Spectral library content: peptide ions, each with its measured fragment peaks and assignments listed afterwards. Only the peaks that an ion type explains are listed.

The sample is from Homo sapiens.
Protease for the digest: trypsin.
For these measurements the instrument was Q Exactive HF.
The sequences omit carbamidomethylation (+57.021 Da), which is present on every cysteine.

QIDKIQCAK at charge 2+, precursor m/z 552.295
129.102(1.000) "y1-H2O",543.787(0.287) "precursor-NH3²⁺",862.449(0.212) "y7",543.292(0.198) "precursor-H2O²⁺",147.113(0.176) "y1"
619.325(0.162) "y5",506.239(0.156) "y4",130.086(0.141) "y1-NH3",214.155(0.137) "a2",378.181(0.099) "y3"
339.166(0.052) "b3-H2O",489.215(0.046) "y4-NH3",242.150(0.044) "b2",581.326(0.044) "b5-NH3",101.072(0.042) "a1"
431.729(0.036) "y7²⁺",218.150(0.033) "y2",488.230(0.028) "y4-H2O",225.124(0.028) "b2-NH3",468.247(0.027) "b4-NH3"
370.246(0.027) "KIQ internal"
Reliability: 90%

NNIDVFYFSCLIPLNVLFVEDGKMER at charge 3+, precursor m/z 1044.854
229.093(1.000) "b2",1647.858(0.889) "y14+i",1646.854(0.792) "y14",620.319(0.438) "y5",457.205(0.328) "b4"
1110.524(0.305) "y9",212.067(0.293) "b2-NH3",342.177(0.283) "b3",440.176(0.232) "b4-NH3",361.152(0.216) "SCL internal"
1223.608(0.205) "y10",120.081(0.190) "imm F",823.927(0.185) "y14²⁺",175.119(0.183) "y1",963.449(0.182) "y8"
424.254(0.181) "PLNV internal",864.385(0.166) "y7",325.187(0.161) "PLN internal",136.076(0.122) "imm Y",508.224(0.112) "FSCL internal"
1436.721(0.111) "y12",537.338(0.111) "PLNVL internal",735.348(0.109) "y6",395.137(0.064) "FSC internal",325.148(0.062) "b3-NH3"
539.245(0.060) "b5-NH3",435.198(0.055) "y3",1629.845(0.054) "y14-NH3",362.168(0.052) "DVF internal",556.276(0.051) "b5"
474.235(0.045) "SCLI internal",328.187(0.042) "IDV internal",327.203(0.041) "LNV internal",603.299(0.039) "y5-NH3",201.099(0.037) "a2"
Reliability: 99%

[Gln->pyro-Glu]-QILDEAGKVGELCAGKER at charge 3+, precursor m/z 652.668
1019.497(1.000) "y9",720.341(0.689) "y6",687.857(0.660) "y13²⁺",560.314(0.611) "y5",809.903(0.601) "y15²⁺"
229.118(0.582) "LD internal",1118.547(0.538) "y10",186.124(0.512) "GK internal",175.119(0.473) "y1",245.076(0.470) "DE internal"
197.128(0.463) "a2",752.379(0.389) "y14²⁺",489.276(0.386) "y4",258.144(0.334) "KE internal",358.161(0.192) "LDE internal"
623.831(0.165) "y11²⁺",338.209(0.151) "b3",743.370(0.146) "y14-H2O²⁺",201.123(0.136) "LD-CO internal",453.232(0.133) "b4"
102.055(0.128) "imm E",133.043(0.119) "imm C(cam)",962.470(0.102) "y8",417.222(0.101) "y7²⁺",257.161(0.100) "AGK internal"
543.285(0.094) "y5-NH3",559.782(0.092) "y10²⁺",129.066(0.090) "AG internal",800.879(0.086) "y15-H2O²⁺",187.071(0.084) "GE internal"
201.087(0.082) "EA internal",101.071(0.078) "imm Q"
Reliability: 99%

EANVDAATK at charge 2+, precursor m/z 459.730
505.262(1.000) "y5",297.119(0.753) "b3-H2O",129.102(0.751) "y1-H2O",390.236(0.677) "y4",183.076(0.597) "b2-H2O"
248.161(0.496) "y2",147.113(0.463) "y1",173.092(0.449) "a2",319.198(0.359) "y3",102.055(0.292) "a1"
604.331(0.265) "y6",130.087(0.255) "y1-NH3",718.369(0.221) "y7",258.108(0.192) "DAA internal",701.345(0.169) "y7-NH3"
186.087(0.084) "AN internal",396.187(0.070) "b4-H2O",315.130(0.062) "b3",230.151(0.055) "y2-H2O",187.071(0.052) "DA internal"
Reliability: 99%

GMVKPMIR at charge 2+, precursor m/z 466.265
516.298(1.000) "y4",175.119(0.832) "y1",644.384(0.395) "y5",158.093(0.194) "y1-NH3",189.069(0.172) "b2"
161.074(0.151) "a2",129.112(0.146) "imm R",743.457(0.135) "y6"
Reliability: 98%

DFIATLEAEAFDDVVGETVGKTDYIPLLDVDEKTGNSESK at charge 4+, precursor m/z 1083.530
263.102(1.000) "b2",816.409(0.825) "y15²⁺",1631.815(0.575) "y15",235.107(0.564) "a2",376.186(0.536) "b3"
979.471(0.292) "y9",530.260(0.280) "b5-H2O",268.166(0.253) "IAT-H2O internal",1308.583(0.228) "y12",447.222(0.224) "b4"
120.081(0.209) "imm F",1094.484(0.208) "y10",234.144(0.198) "y2",215.138(0.196) "TL internal",722.326(0.192) "y7"
643.343(0.186) "b6-H2O",548.265(0.175) "b5",201.087(0.172) "EA internal",187.143(0.162) "TL-CO internal",1193.559(0.152) "y11"
711.338(0.149) "y13²⁺",1397.692(0.145) "y26²⁺",439.255(0.145) "PLLD internal",1421.668(0.137) "y13",1348.155(0.137) "y25²⁺"
211.142(0.129) "IP internal",772.387(0.119) "b7-H2O",243.132(0.117) "LE internal",597.288(0.072) "y11²⁺",330.129(0.071) "EAE internal"
1504.731(0.070) "y28²⁺",314.171(0.068) "LEA internal",850.422(0.065) "y8",286.174(0.064) "IAT internal",1204.602(0.063) "y22²⁺"
173.092(0.063) "y3-H2O²⁺",1635.807(0.062) "y30²⁺",1155.079(0.061) "b22²⁺",1090.872(0.061) "y30³⁺",272.124(0.061) "AEA internal"
1255.130(0.061) "y23²⁺",129.103(0.057) "y1-H2O",450.219(0.050) "y4",872.951(0.050) "y16²⁺",312.116(0.050) "EAE-H2O internal"
183.076(0.049) "EA-H2O internal",136.075(0.049) "imm Y",183.149(0.047) "IP-CO internal",147.112(0.043) "y1",449.161(0.043) "AFDD internal"
378.130(0.041) "FDD internal",661.343(0.040) "b6",621.278(0.039) "y6",790.405(0.039) "b7",401.163(0.039) "EAEA internal"
564.270(0.036) "y5",102.055(0.034) "imm E"
Reliability: 99%